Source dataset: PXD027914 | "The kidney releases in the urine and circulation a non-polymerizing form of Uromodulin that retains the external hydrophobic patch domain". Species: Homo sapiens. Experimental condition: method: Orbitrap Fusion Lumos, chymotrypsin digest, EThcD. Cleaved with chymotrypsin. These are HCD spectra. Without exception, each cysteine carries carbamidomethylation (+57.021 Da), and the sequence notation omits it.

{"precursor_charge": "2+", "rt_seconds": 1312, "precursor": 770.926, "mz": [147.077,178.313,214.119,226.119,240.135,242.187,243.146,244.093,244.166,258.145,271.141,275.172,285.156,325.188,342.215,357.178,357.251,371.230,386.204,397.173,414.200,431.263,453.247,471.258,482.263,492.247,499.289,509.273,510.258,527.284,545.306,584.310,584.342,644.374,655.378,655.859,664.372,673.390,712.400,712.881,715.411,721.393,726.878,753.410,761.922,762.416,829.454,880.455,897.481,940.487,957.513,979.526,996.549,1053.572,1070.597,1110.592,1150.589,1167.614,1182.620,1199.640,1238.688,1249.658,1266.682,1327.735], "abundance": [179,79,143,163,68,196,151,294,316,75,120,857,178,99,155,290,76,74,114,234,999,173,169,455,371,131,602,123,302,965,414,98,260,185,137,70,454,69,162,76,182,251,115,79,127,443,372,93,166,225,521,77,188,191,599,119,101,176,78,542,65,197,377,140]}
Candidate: VNKEIQNAVNGVKQ, 99%
Modifications: none
Calculated mass: 1539.8369 Da
Share of listed intensity explained: 73%
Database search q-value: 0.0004
Protein match: Clusterin (CLU, P10909)
Species: Homo sapiens
Order taken from the database: none
Peak identities: 147.077 is y1 | 214.119 is b2 | 243.146 is internal NK | 258.145 is y2-NH3 | 271.141 is internal VNG | 275.172 is y2 | 285.156 is internal NAV | 325.188 is b3-NH3 | 342.215 is b3 | 371.230 is internal KEI | 431.263 is y4 | 453.247 is b4-H2O | 471.258 is b4 | 499.289 is internal KEIQ | 527.284 is y10-NH3++ | 545.306 is y5 | 584.310 is b11++ | 584.342 is b5 | 644.374 is y6 | 655.859 is y12-NH3++ | 664.372 is y12++ | 712.400 is b6 | 712.881 is y13-NH3++ | 715.411 is y7 | 721.393 is y13++ | 761.922 is parent-H2O++ | 762.416 is parent-NH3++ | 829.454 is y8 | 880.455 is b8-NH3 | 897.481 is b8 | 940.487 is y9-NH3 | 957.513 is y9 | 979.526 is b9-NH3 | 996.549 is b9 | 1053.572 is y10-NH3 | 1070.597 is y10 | 1110.592 is b10 | 1150.589 is b11-NH3 | 1167.614 is b11 | 1182.620 is y11-NH3 | 1199.640 is y11 | 1238.688 is a12 | 1249.658 is b12-NH3 | 1266.682 is b12 | 1327.735 is y12